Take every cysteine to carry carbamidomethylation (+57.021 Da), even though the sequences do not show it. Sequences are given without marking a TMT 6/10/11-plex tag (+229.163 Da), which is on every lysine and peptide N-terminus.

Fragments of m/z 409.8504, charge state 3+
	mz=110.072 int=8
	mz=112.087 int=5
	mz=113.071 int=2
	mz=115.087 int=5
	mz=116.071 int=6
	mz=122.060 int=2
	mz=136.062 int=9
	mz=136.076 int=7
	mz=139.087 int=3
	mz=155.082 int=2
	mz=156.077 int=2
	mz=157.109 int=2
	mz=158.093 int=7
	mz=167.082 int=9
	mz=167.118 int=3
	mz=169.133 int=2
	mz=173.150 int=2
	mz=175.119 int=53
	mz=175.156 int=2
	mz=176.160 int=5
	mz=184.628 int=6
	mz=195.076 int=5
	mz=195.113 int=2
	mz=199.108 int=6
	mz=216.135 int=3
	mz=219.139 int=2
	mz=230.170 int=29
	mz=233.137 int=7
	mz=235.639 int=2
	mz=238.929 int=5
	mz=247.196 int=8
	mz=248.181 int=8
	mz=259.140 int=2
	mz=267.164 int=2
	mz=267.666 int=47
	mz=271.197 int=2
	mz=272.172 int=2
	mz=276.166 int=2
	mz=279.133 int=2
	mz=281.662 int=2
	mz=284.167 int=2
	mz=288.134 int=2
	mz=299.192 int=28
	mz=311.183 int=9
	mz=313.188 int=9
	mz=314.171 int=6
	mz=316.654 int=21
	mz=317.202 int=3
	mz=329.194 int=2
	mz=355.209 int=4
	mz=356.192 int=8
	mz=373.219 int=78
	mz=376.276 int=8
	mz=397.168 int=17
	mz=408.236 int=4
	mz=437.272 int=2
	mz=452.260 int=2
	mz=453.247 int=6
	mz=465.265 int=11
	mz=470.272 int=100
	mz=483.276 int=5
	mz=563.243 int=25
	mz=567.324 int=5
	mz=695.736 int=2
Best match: S(ph)PS(ph)PPPTR
Reliability: firm, 99%
Elemental formula: C44[13C]4H81N12[15N]O20P2
Error: -0.6 ppm
Fragment assignments: 112.09 -> R-NH3 immonium, 157.11 -> y1-H2O, 158.09 -> y1-NH3, 167.12 -> int(PP-CO), 175.12 -> y1, 195.11 -> int(PP), 199.11 -> int(PT), 230.17 -> cleaved tag, 235.64 -> y4++, 259.14 -> y2-NH3, 276.17 -> y2, 284.17 -> y5++, 355.21 -> y3-H2O, 356.19 -> y3-NH3, 373.22 -> y3, 397.17 -> b1, 452.26 -> y4-H2O, 453.25 -> y4-NH3, 470.27 -> y4, 563.24 -> b3-H3PO4, 567.32 -> y5

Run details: Sample origin: Homo sapiens. Recorded for this sample: strain: MCF-7; material: cells; mixed conditions: estrogen; estrogen plus rapamycin. The experiment used Q Exactive as its mass spectrometer.